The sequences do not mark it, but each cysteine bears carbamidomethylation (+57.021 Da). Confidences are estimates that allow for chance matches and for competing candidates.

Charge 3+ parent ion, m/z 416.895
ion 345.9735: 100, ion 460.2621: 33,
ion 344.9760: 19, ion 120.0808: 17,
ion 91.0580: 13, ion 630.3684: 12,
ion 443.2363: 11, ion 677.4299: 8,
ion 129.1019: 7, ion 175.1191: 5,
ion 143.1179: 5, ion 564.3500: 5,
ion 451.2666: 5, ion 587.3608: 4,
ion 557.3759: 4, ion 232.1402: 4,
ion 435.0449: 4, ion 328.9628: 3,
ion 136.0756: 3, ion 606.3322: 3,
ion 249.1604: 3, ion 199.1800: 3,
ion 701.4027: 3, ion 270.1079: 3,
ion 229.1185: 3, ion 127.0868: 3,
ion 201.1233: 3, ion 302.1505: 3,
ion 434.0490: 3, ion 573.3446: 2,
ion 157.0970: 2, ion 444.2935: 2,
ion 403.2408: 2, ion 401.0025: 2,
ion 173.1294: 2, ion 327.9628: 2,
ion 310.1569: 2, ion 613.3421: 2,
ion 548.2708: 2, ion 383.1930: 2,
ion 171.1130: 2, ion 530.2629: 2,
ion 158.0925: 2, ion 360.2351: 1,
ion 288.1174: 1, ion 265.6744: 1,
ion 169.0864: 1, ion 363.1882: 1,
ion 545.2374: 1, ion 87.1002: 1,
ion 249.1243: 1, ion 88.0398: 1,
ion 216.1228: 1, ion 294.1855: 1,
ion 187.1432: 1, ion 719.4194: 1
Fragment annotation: 460.2621 -> y4, 120.0808 -> immonium F, 630.3684 -> y6, 443.2363 -> y4-NH3, 175.1191 -> y1, 232.1402 -> y2, 701.4027 -> y7, 270.1079 -> internal DAT-H2O, 229.1185 -> b2, 201.1233 -> a2, 573.3446 -> y5, 403.2408 -> y3, 613.3421 -> y6-NH3, 548.2708 -> b5, 383.1930 -> b4-H2O, 530.2629 -> b5-H2O, 158.0925 -> y1-NH3, 288.1174 -> internal DAT, 88.0398 -> immonium D
Best candidate: LDATFAGLGK[Carbamyl]GR
P(correct): 90%
Competing matches: none close
Modified residues: carbamylation on K10 | Monoisotopic mass: 1247.6622 Da | Bond coverage: 8 of 11 | From protein: 2,3-bisphosphoglycerate-independent phosphoglycerate mutase (gpmI, Q9HU53) | Protein positions: 169-180 | Taxon: Pseudomonas aeruginosa

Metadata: In terms of species, the sample is from Pseudomonas aeruginosa BWHPSA046. Conditions of this sample: strain: PAO1; material: total cell lysate; extract: streptavidin enrichment of desthiobiotin-clicked proteins. Proteolysis: trypsin. Acquisition was done on Q Exactive Plus. Note that fragments of known charge are reported as if singly charged.